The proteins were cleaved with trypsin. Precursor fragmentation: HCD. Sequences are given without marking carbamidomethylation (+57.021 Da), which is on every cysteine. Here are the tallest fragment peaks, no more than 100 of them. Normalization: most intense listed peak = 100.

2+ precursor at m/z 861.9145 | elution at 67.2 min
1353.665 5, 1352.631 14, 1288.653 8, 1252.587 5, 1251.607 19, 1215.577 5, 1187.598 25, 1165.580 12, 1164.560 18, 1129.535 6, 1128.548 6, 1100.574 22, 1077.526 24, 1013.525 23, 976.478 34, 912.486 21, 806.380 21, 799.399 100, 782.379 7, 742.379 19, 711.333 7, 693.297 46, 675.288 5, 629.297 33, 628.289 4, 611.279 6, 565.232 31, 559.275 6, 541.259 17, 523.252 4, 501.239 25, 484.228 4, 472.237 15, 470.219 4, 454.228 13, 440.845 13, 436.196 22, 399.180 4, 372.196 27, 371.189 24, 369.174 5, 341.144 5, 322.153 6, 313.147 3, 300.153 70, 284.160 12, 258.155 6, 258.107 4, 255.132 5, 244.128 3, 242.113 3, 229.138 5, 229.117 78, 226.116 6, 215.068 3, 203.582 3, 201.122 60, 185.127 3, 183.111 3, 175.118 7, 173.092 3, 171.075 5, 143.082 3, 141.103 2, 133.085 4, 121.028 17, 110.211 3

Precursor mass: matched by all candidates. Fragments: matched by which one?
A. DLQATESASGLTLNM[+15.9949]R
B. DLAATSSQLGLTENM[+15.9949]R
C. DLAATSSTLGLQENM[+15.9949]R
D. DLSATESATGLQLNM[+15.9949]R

C; DLAATSSTLGLQENM[+15.9949]R. The matched b and y ions number 5 for A, 13 for B, 16 for C and 4 for D.

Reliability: secure
Explained peaks: {"y1": 175.118, "y2": 322.153, "y3": 436.196, "y4": 565.232, "y5": 693.297, "y6": 806.380, "y8": 976.478, "y9": 1077.526, "y10": 1164.560, "y11": 1251.607, "y12": 1352.631, "b2": 229.117, "b3": 300.153, "b4": 371.189, "b5": 472.237, "b6": 559.275, "y2-CH4SO": 258.155, "y3-CH4SO": 372.196, "y4-CH4SO": 501.239, "y5-CH4SO": 629.297, "y5-H2O": 675.288, "y6-CH4SO": 742.379, "y7-CH4SO": 799.399, "y8-CH4SO": 912.486, "y9-CH4SO": 1013.525, "y11-CH4SO": 1187.598, "b5-H2O": 454.228, "b6-H2O": 541.259, "b7-H2O": 628.289, "a2": 201.122, "internal AA": 143.082, "internal AT": 173.092, "internal LA": 185.127, "internal AAT-H2O": 226.116, "internal AAT": 244.128, "internal QE": 258.107}